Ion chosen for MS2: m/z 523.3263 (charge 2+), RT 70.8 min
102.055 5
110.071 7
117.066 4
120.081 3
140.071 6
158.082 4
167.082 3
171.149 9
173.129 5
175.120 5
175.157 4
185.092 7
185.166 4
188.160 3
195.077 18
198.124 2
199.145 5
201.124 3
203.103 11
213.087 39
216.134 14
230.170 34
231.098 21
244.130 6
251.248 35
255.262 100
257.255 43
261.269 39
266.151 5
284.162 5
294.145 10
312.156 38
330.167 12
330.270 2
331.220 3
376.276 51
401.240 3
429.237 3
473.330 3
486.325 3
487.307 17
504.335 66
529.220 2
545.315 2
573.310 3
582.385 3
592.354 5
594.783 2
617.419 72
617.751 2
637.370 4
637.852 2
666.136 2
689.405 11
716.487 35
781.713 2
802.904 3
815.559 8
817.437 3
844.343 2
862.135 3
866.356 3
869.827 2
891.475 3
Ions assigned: 376.28 [y1 +K(tmt)] | 504.34 [y2 +Q] | 617.42 [y3 +L] | 716.49 [y4 +V] | 815.56 [y5 +V] | 231.10 [b2 +ET] | 330.17 [b3 +V] | 429.24 [b4 +V] | 486.33 [y2-18] | 487.31 [y2-17] | 213.09 [b2-18] | 312.16 [b3-18] | 102.06 [a1] | 203.10 [a2] | 401.24 [a4] | 171.15 [int VV-28] | 173.13 [int TV-28] | 199.15 [int VV] | 201.12 [int TV] | 230.17 [cleaved tag]
Sequence: ETVVLQK(tmt) (98%)
Matched intensity: 53%
Bonds covered: 5 of 6
Neutral mass: 1044.638 Da

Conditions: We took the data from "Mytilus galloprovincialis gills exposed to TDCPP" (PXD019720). The biological material was derived from Mytilus galloprovincialis. The sample: run type: fraction series; material: gills; mixed conditions: control, solvent control (acetone) and TDCPP 10 µg/L at 7 and 28 days; extract: high pH reversed-phase peptide fraction; fraction: fraction 2. Proteolysis: trypsin. Note that the instrument was LTQ Orbitrap Elite.